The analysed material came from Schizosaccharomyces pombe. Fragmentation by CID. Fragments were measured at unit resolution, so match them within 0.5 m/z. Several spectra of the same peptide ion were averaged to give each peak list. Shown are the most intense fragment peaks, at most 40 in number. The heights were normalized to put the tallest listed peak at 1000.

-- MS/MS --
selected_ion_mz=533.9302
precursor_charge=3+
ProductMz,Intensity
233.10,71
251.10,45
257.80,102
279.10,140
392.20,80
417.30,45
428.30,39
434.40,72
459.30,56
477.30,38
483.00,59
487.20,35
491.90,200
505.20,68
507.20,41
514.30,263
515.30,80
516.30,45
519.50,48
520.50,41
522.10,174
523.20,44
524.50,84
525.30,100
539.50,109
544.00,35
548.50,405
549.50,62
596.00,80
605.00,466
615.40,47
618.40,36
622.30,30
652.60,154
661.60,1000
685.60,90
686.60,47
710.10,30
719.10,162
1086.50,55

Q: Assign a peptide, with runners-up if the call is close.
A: YDLLLDHDTPNAGR [99%]

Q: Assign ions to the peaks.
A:
| m/z | ion |
|---|---|
| 251.10 | a2+ |
| 257.80 | y5++ |
| 279.10 | b2+ |
| 392.20 | b3+ |
| 417.30 | y4+ |
| 434.40 | y8++ |
| 477.30 | a4+ |
| 487.20 | b4-H2O+ |
| 491.90 | y9++ |
| 505.20 | b4+ |
| 514.30 | y5+ |
| 515.30 | y5+ isotope |
| 539.50 | y10-H2O++ |
| 544.00 | b9++ |
| 548.50 | y10++ |
| 605.00 | y11++ |
| 615.40 | y6+ |
| 618.40 | b5+ |
| 652.60 | y12-H2O++ |
| 661.60 | y12++ |
| 719.10 | y13++ |
| 1086.50 | b9+ |

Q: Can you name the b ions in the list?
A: b2, b3, b4, b5 and b9.